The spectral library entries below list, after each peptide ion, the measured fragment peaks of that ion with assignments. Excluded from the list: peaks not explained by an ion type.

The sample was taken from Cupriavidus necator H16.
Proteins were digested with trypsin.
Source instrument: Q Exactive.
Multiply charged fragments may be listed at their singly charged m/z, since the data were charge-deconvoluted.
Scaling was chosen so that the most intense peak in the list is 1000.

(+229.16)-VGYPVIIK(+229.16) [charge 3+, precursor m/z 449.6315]
136.076 (91)[imm Y] 169.134 (43)[internal-PV-CO] 197.129 (24)[internal-PV]
230.171 (222)[tag ion] 301.245 (47)[a1] 329.240 (66)[b1]
358.267 (12)[a2] 359.250 (11)[y1-NH3] 376.278 (562)[y1]
386.262 (279)[b2] 489.362 (480)[y2] 521.331 (267)[a3]
549.326 (1000)[b3] 602.446 (285)[y3] 646.379 (86)[b4]
701.515 (29)[y4] 717.452 (128)[a5] 745.447 (231)[b5]
830.535 (12)[a6] 858.528 (19)[b6]
How sure: 0.99

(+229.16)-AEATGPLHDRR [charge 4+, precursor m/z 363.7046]
102.056 (118)[imm E] 110.072 (323)[imm H] 112.088 (86)[imm R-NH3]
155.082 (173)[internal-GP] 166.114 (84)[y2²⁺] 175.120 (435)[y1]
230.171 (395)[tag ion] 253.094 (138)[internal-HD] 273.214 (180)[a1]
292.158 (159)[y4²⁺] 301.209 (562)[b1] 313.210 (75)[y2-H2O]
314.195 (110)[y2-NH3] 331.222 (254)[y2] 366.177 (44)[internal-LHD]
402.257 (255)[a2] 412.241 (61)[b2-H2O] 416.733 (37)[y7-H2O²⁺]
429.222 (63)[y3-NH3] 430.251 (1000)[b2] 463.232 (56)[internal-PLHD]
473.293 (103)[a3] 483.278 (77)[b3-H2O] 501.288 (364)[b3]
566.281 (239)[y4-NH3] 641.346 (58)[b5-H2O] 679.363 (94)[y5-NH3]
696.393 (244)[y5] 776.419 (107)[y6-NH3] 793.446 (656)[y6]
833.440 (106)[y7-NH3] 850.468 (558)[y7] 933.503 (42)[y8-H2O]
951.515 (185)[y8]
How sure: 0.99